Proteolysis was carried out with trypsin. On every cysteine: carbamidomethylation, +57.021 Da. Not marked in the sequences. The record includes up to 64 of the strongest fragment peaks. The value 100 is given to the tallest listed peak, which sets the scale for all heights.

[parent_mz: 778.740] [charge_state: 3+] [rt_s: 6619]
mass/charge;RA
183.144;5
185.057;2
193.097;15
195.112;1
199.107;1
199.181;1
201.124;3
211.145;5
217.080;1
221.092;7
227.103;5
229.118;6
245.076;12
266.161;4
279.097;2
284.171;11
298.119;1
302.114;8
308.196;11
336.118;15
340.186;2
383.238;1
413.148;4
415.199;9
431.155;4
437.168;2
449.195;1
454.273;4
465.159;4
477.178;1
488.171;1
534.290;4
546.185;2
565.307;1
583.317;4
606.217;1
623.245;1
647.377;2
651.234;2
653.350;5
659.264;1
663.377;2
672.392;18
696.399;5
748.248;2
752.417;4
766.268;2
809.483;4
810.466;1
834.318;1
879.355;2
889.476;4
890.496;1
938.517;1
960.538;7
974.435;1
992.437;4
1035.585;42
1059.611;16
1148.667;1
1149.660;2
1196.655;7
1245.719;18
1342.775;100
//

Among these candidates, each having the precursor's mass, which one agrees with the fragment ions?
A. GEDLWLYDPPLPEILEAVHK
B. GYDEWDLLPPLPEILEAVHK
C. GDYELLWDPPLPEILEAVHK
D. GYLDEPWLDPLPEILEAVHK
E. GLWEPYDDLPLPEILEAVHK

Pick B, GYDEWDLLPPLPEILEAVHK.

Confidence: 0.99
Peak identities: 284.171 y2, 383.238 y3, 454.273 y4, 583.317 y5, 696.399 y6, 809.483 y7, 938.517 y8, 1035.585 y9, 1148.667 y10, 1245.719 y11, 1342.775 y12, 221.092 b2, 336.118 b3, 465.159 b4, 651.234 b5, 766.268 b6, 879.355 b7, 992.437 b8, 266.161 y2-H2O, 565.307 y5-H2O, 340.186 y6-NH3^2+, 663.377 y12-NH3^2+, 748.248 b6-H2O, 974.435 b8-H2O, 193.097 a2, 437.168 a4, 623.245 a5, 195.112 internal-PP, 199.107 internal-PE-CO, 201.124 internal-DL-CO, 211.145 internal-LP, 217.080 internal-DE-CO, 227.103 internal-PE, 229.118 internal-DL, 245.076 internal-DE, 279.097 internal-YD, 302.114 internal-WD, 308.196 internal-LPP, 415.199 internal-WDL, 431.155 internal-DEW, 534.290 internal-PPLPE, 647.377 internal-PPLPEI, 653.350 internal-PEILEA